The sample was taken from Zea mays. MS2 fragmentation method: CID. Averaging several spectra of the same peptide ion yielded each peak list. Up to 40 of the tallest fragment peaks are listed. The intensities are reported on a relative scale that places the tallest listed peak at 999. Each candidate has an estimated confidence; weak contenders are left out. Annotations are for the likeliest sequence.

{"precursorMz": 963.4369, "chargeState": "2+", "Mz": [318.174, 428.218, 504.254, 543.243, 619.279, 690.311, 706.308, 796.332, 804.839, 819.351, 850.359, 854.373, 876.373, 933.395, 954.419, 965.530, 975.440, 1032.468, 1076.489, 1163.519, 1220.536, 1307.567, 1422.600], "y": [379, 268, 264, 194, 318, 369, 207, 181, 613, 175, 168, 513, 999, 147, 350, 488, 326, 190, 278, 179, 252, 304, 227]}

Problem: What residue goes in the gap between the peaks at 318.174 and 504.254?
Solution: Measured gap 186.080 versus residue mass 186.079: a match to tryptophan (W).

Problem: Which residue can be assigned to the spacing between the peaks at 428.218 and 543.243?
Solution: For a gap of 115.025, the match is aspartate (D), with residue mass 115.027.

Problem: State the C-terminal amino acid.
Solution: Lysine (K).

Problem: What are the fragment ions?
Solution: 428.218: y4, 543.243: y5 +D, 690.311: y6 +F, 819.351: y7 +E, 876.373: y8 +G, 975.440: y9 +V, 1076.489: y10 +T, 1163.519: y11 +S, 1220.536: y12 +G, 1307.567: y13 +S, 1422.600: y14 +D, 804.839: y15²⁺ +W, 854.373: y16²⁺ +V, 318.174: b3 +AFV, 504.254: b4 +W, 619.279: b5 +D, 706.308: b6 +S, 850.359: b8 +GS, 796.332: y15-NH3²⁺, 933.395: b9-H2O, 1032.468: b10-H2O, 954.419: precursor-H2O²⁺

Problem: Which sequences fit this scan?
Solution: AFVWDSGSTVGEFDGHSK
Assignment confidence: 99%

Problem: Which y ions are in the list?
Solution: y4, y5, y6, y7, y8, y9, y10, y11, y12, y13, y14, y15 and y16.

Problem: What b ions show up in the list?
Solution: b3, b4, b5, b6 and b8.